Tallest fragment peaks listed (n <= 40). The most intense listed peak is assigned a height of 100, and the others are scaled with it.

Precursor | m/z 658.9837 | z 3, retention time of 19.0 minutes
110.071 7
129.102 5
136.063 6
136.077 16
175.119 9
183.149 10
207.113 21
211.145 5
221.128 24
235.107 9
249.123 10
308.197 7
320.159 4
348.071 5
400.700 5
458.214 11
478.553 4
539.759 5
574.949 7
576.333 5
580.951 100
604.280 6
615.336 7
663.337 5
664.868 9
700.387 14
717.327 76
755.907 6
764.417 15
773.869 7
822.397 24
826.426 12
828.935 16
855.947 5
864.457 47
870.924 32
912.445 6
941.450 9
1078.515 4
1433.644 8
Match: YAPPIPEEHDSYC[Propionamide]VKR (70%); else none of these (30%)
Neutral mass: 1973.929 Da
Assignments:
- y1, 175.119
- y4, 576.333
- y6, 826.426
- y7, 941.450
- y8, 1078.515
- y8++, 539.759
- y9++, 604.280
- y11, 1433.644
- y11++, 717.327
- y12++, 773.869
- y13++, 822.397
- y14++, 870.924
- y14+++, 580.951
- b2, 235.107
- a2, 207.113
- int(PI-CO), 183.149
- int(PI), 211.145
- int(PPI), 308.197
- int(PPIPEE), 663.337
- imm H, 110.071
- imm Y, 136.077

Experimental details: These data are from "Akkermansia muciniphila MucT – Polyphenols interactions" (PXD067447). Biological source: Akkermansia muciniphila ATCC BAA-835. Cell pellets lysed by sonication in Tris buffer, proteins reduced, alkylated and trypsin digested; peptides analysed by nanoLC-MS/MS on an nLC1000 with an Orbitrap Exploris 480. Conditions of this sample: strain: MucT (ATCC BAA-835); material: cells; medium: basal medium; treatment: vehicle control; time: 12 h. The proteins were cleaved with trypsin. The fragmentation method was HCD, and the measurements were made on Orbitrap Exploris 480.